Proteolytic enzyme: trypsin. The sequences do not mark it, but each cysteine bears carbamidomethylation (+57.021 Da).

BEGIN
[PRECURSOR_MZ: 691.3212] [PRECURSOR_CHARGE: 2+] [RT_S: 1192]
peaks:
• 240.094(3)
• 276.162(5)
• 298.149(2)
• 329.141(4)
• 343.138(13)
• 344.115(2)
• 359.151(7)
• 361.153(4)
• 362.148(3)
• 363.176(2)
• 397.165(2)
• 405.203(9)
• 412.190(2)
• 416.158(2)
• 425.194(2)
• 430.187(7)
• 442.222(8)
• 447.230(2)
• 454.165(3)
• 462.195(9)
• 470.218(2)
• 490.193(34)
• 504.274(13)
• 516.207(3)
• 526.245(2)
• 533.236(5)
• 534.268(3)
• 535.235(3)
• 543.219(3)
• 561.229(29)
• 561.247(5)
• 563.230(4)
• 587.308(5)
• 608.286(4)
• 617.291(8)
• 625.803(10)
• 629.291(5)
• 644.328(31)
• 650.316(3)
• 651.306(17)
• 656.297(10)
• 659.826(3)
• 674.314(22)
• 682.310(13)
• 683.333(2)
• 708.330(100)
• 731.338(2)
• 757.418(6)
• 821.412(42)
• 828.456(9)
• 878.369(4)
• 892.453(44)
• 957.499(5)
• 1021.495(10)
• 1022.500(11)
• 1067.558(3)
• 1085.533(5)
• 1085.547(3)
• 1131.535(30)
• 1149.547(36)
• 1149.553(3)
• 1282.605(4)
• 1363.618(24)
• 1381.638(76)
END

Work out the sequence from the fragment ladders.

Precursor (2+) at m/z 691.3212: neutral mass 1380.628 Da.

y ladder from the C-terminus, baseline water + proton = 19.018:
y2 276.162: +257.144 = a gap that could be E + K, or R + T
y3 405.203: +129.041 = E
y4 504.274: +99.071 = V
y5 651.306: +147.032 = M(+15.99)
y6 708.330: +57.024 = G
y7 821.412: +113.082 = L/I
y8 892.453: +71.041 = A
y9 1021.495: +129.042 = E
y10 1149.553: +128.058 = Q
Subtracting the last y ion from MH+: 232.08 = a gap that could be M + T

b series read N-terminus first; origin at a proton (1.007):
b? 361.153: +360.146 = a gap of unknown composition
b? 490.193: +129.040 = E
b? 561.229: +71.036 = A
b? 674.314: +113.085 = L/I
b? 731.338: +57.024 = G
b? 878.369: +147.031 = M(+15.99)

So far the sequence reads [232.08 Da]QEALGM[Oxidation]VE[257.144 Da], with masses in place of the unread parts. Mass does not tell L from I, so L stands for either.

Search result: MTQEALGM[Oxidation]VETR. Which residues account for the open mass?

232.08: MT, 232.088 by calculation
257.144: TR, 257.149 by calculation
Its calculated mass is 1380.638 Da, and the precursor gives 1380.628.

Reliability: high, 99%
Ions assigned: y2 276.162 | int QEA 329.141 | b3-H2O 343.138 | int TQE 359.151 | b3 361.153 | y3 405.203 | int TQEA 430.187 | a4 462.195 | b4 490.193 | y4 504.274 | a5 533.236 | b5-H2O 543.219 | b5 561.229 | y5-CH4SO 587.308 | y11-NH3²⁺ 617.291 | y11²⁺ 625.803 | y6-CH4SO 644.328 | y5 651.306 | b6-H2O 656.297 | b6 674.314 | precursor-H2O²⁺ 682.310 | y6 708.330 | b7 731.338 | y7-CH4SO 757.418 | y7 821.412 | y8-CH4SO 828.456 | b8 878.369 | y8 892.453 | y9-CH4SO 957.499 | y9 1021.495 | y9+i 1022.500 | y10-CH4SO 1085.547 | y10-H2O 1131.535 | y10 1149.553 | precursor 1381.638